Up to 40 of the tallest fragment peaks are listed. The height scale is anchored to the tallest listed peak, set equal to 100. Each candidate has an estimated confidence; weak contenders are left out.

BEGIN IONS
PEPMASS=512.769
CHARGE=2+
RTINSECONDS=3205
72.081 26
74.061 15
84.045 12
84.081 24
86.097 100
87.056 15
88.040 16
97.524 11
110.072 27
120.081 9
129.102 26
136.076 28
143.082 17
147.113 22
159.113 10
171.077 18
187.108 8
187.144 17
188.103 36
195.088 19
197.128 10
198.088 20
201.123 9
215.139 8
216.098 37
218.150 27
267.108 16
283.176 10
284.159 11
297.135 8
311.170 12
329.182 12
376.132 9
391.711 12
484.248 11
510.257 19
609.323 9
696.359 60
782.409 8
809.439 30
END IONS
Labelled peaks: y1 at 147.113, y2 at 218.150, y4 at 510.257, y5 at 609.323, y6 at 696.359, y7 at 809.439, b2 at 216.098, b3 at 329.182, y1-H2O at 129.102, y2-NH3 at 201.123, b2-H2O at 198.088, b3-H2O at 311.170, a1 at 87.056, a2 at 188.103, internal-SV-CO at 159.113, internal-SV at 187.108, internal-TI-CO at 187.144, internal-TI-H2O at 197.128, internal-TI at 215.139, V immonium at 72.081, T immonium at 74.061, E-H2O immonium at 84.045, K-NH3 immonium at 84.081, L/I immonium at 86.097, Y immonium at 136.076
Peptide call: NTISVYEAK (confidence 99%)
Modifications: none
Chemical formula: C45H73N11O16
Bonds covered: 6 of 8
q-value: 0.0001

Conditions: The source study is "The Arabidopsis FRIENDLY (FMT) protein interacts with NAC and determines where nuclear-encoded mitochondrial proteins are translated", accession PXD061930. Species sampled: Arabidopsis thaliana. Sample details: material: seedlings; time: 8 days growth, 6 h biotin labelling; medium: liquid medium; extract: streptavidin-purified biotinylated proteins, on-bead trypsin digest. The digestion used trypsin. Instrument used: Q Exactive Plus.